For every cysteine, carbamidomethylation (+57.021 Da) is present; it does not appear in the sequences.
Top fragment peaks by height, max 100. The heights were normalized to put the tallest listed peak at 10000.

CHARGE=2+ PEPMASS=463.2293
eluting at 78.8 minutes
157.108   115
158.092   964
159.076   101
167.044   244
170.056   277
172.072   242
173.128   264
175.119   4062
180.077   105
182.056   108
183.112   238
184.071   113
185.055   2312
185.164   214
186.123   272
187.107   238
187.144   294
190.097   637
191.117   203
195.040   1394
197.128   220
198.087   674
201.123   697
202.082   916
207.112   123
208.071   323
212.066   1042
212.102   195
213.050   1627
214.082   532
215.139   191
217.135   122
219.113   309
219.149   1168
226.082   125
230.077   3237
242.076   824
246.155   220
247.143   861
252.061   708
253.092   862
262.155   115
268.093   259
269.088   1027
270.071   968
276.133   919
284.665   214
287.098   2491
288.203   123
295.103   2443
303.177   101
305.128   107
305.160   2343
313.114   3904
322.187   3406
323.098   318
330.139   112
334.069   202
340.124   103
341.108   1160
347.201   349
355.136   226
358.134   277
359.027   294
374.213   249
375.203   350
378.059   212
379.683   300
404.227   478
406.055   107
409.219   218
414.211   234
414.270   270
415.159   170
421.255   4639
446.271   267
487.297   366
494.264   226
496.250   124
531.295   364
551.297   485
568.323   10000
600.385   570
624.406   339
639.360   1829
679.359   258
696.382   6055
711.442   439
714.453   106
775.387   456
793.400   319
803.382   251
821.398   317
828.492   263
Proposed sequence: DNGAFVFR - 99%
Modifications: none; Calculated monoisotopic mass: 924.4454 Da; Error: -1.4 ppm; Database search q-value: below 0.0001; From protein: Uncharacterized protein (SPO1263, Q5LTZ7); Protein positions: 14-21; Residues the ladder does not order: D1-N2
Fragment ions: 157.108 (y1-H2O), 158.092 (y1-NH3), 172.072 (NG internal), 175.119 (y1), 191.117 (AF-CO internal), 202.082 (a2), 212.066 (b2-H2O), 213.050 (b2-NH3), 219.113 (AF internal), 219.149 (FV-CO internal), 230.077 (b2), 247.143 (FV internal), 269.088 (b3-H2O), 270.071 (b3-NH3), 276.133 (GAF internal), 284.665 (y4^2), 287.098 (b3), 305.160 (y2-NH3), 322.187 (y2), 330.139 (a4), 340.124 (b4-H2O), 341.108 (b4-NH3), 358.134 (b4), 375.203 (GAFV internal), 404.227 (y3-NH3), 421.255 (y3), 551.297 (y4-NH3), 568.323 (y4), 639.360 (y5), 679.359 (y6-NH3), 696.382 (y6), 793.400 (y7-NH3)

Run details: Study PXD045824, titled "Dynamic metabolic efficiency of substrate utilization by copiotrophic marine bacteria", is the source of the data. The study covers Alteromonas macleodii and Ruegeria pomeroyi DSS-3. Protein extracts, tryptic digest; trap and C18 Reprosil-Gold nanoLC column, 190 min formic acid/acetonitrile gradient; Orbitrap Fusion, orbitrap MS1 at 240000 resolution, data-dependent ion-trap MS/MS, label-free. Recorded for this sample: strain: DSS-3; material: cells; medium: acetate. Protease: trypsin. Measured on Orbitrap Fusion.